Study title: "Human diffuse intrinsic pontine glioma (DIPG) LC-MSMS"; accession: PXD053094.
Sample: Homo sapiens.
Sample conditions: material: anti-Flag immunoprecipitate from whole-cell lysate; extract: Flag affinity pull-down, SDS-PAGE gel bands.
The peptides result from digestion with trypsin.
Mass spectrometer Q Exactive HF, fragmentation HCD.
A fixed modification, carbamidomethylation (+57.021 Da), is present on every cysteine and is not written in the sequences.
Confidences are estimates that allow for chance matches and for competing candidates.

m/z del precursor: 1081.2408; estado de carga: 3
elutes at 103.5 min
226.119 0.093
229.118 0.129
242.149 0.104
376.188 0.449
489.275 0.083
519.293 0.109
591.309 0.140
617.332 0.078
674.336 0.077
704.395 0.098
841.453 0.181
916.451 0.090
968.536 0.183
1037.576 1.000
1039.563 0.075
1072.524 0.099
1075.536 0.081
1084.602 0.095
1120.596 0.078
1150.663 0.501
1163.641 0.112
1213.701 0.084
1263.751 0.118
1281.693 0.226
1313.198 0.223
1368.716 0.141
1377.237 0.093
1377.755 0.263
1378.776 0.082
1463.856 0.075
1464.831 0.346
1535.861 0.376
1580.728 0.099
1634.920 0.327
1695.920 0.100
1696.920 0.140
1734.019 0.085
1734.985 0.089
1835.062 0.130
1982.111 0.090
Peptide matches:
- IDFLQGNQSAWFTVVASNILPVHITSLDR, probability 99%
Molecular formula: C148H229N39O43
Precursor mass error: +2.3 ppm
Explained intensity: 73%
Cleavages seen: 18 of 28
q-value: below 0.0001
Fragment annotation:
- 229.118: b2
- 242.149: internal LQ
- 376.188: b3
- 489.275: b4
- 519.293: y9 2+
- 591.309: y5
- 617.332: b5
- 704.395: y6
- 841.453: y7
- 916.451: b8
- 1037.576: y9
- 1084.602: y19 2+
- 1150.663: y10
- 1163.641: y21 2+
- 1263.751: y11
- 1313.198: y24 2+
- 1368.716: y25-NH3 2+
- 1377.237: y25 2+
- 1464.831: y13
- 1535.861: y14
- 1634.920: y15
- 1734.019: y16
- 1835.062: y17
- 1982.111: y18